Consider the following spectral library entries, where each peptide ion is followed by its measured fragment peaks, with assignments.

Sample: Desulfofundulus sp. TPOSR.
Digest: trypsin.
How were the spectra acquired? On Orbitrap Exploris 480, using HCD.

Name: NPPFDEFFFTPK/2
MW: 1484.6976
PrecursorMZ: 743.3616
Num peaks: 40
120.081 283 imm F
125.071 179
129.103 242 y1-H2O
136.076 141
147.114 107 y1
175.121 91
184.109 689 a2
195.078 94 b2-NH3
212.104 184 b2
217.134 224 PF-CO internal
226.155 152 y2-H2O
244.167 733 y2
245.129 107 PF internal
250.119 168
292.133 91 b3-NH3
345.215 246 y3
360.156 123 PFD internal
489.201 94 PFDE internal
492.284 94 y4
636.271 86 PFDEF internal
637.811 408 y10++
639.347 131 y5
677.331 165 y11-H2O++
686.338 953 y11++
726.330 231
726.835 243
745.427 124
783.341 98 PFDEFF internal
786.418 156 y6
858.513 94
915.463 119 y7
980.041 134
1013.465 93 y8-NH3
1030.492 343 y8
1031.471 269
1128.515 88
1177.562 360 y9
1256.609 140 y10-H2O
1274.614 999 y10
1402.716 85
Match probability: 0.99

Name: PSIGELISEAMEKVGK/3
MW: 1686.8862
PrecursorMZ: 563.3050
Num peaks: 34
102.056 402 imm E
129.103 248 y1-H2O
157.099 203 a2
167.082 140 b2-H2O
170.626 136
185.092 311 b2
204.136 225 y2
217.084 187 SE internal
288.121 166 SEA internal
298.182 136 b3
300.158 226 IGE internal
303.203 130 y3
310.651 126
383.391 128
431.299 184 y4
444.019 136
466.231 177 b5-H2O
482.267 139
484.243 554 b5
559.287 245
560.337 289 y5
579.319 219 b6-H2O
597.327 616 b6
638.687 141
691.387 325 y6
693.385 244
696.376 160
762.423 452 y7
764.411 194
891.455 270 y8
978.497 627 y9
979.498 999 b10-H2O
1092.574 196
1187.526 182
Match probability: 0.99

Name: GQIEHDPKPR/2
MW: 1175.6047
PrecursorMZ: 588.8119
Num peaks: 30
118.748 90
129.103 624
147.113 147
163.819 85
186.089 245 b2
228.252 87
275.210 138
299.171 124 b3
305.357 87
371.029 88
375.207 128 y6++
432.561 108
439.727 160 y7++
497.323 999 y4
570.375 163
571.376 195
579.814 198 parent-H2O++
580.298 95 parent-NH3++
612.352 99 y5
680.303 358 b6
703.305 150
710.641 105
749.403 146 y6
802.379 286
873.461 182
878.451 200 y7
900.453 239
901.452 338
991.519 127 y8
1029.552 282
Match probability: 0.99

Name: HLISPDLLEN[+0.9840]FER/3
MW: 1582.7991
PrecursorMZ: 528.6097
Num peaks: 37
120.082 91 imm F
127.088 77
129.067 68
136.077 209
137.925 64
147.113 63
155.082 145
159.094 107
175.120 263 y1
213.088 91 PD internal
215.140 92
240.099 159
251.153 236 b2
258.109 96
260.196 76
304.162 60 y2
328.658 64
364.236 105 b3
365.720 81
394.704 65
451.240 192
451.258 188 b4
501.339 108
519.298 95
566.256 394 y4
663.352 724 b6
677.284 102 y5-H2O
678.279 107 y5-NH3
687.424 349
695.301 999 y5
717.405 84
748.438 127 a7
758.421 137 b7-H2O
776.436 413 b7
788.441 92
800.506 230
808.384 348 y6
Match probability: 0.98

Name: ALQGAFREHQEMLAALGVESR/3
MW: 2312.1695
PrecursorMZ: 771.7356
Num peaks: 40
101.071 362 imm Q
120.081 122 imm F
129.103 130
157.134 541 a2
175.120 152 y1
185.129 264 b2
262.152 202 y2
547.285 533 y5
569.794 266 b10++
625.807 120 b11-NH3++
634.316 999 b11++
660.372 409 y6
685.842 129
699.836 604 b12++
704.684 127
710.363 125 y19+++
731.407 608 y7
742.379 168
756.378 418 b13++
766.064 126 parent-NH3+++
766.389 174
790.343 194
791.898 341 b14++
802.446 850 y8
827.414 275 b15++
830.463 170
894.986 439
912.467 133 b17++
915.532 394 y9
918.436 216
936.981 141 y16++
937.471 171
1001.008 742 y18++
1010.518 234 b9
1031.520 207
1046.575 280 y10
1056.533 216
1057.020 212
1065.037 516 y19++
1175.614 192 y11
Match probability: 0.99